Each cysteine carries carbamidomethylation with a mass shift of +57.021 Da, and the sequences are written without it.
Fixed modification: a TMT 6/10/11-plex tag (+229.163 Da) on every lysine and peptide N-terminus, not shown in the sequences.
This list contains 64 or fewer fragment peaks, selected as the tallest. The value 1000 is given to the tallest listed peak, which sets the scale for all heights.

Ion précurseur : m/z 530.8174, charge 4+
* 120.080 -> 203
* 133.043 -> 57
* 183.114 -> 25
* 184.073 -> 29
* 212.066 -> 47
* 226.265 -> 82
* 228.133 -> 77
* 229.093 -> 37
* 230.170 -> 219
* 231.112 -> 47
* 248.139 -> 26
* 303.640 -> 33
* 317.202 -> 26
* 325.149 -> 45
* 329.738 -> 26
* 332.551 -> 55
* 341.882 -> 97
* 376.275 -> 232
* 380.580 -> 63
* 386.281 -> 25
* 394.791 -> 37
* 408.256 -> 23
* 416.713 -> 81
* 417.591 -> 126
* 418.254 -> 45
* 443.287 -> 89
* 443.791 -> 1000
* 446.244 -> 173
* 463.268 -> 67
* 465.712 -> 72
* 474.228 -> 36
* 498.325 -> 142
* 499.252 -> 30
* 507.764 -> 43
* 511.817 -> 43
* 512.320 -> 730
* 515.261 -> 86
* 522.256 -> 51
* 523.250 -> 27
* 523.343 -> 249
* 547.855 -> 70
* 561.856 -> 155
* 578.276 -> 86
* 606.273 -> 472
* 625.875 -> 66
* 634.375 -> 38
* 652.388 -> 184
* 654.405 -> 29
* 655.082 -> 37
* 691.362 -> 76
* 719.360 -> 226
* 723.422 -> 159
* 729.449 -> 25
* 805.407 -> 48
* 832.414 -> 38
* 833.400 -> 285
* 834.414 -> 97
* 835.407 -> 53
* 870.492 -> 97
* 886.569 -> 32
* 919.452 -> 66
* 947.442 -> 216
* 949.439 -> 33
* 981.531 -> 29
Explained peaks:
  120.080 Imm-F
  228.133 internal VQ
  230.170 tag ion
  329.738 b2++
  341.882 b5+++
  376.275 y1
  386.281 b3++
  417.591 b7+++
  443.791 b4++
  512.320 b5++
  523.343 y2
  561.856 b6++
  625.875 b7++
  634.375 y3-H2O
  652.388 y3
  723.422 y4
  870.492 y5
  886.569 b4
  981.531 y6-NH3
Possible sequences:
1. AKLDHVQFAEFK: 99%
Modifications: only the fixed ones; Formula: C91[13C]12H161N20[15N]3O24; Mass error: +0.3 ppm; Bond coverage: 10 of 11; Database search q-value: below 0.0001; From protein: Lysine-specific demethylase RSBN1L (RSBN1L, Q6PCB5); Location: 788-799; Measured neutral mass: 2119.240 Da

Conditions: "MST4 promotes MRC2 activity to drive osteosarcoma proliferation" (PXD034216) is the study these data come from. Organism(s): Homo sapiens. Experimental condition: strain: SaOS-2; material: osteosarcoma cells; tmt mix: MST4 overexpression and empty vector control, three replicates each. The protease used was trypsin. Run on Orbitrap Fusion, fragmented with HCD.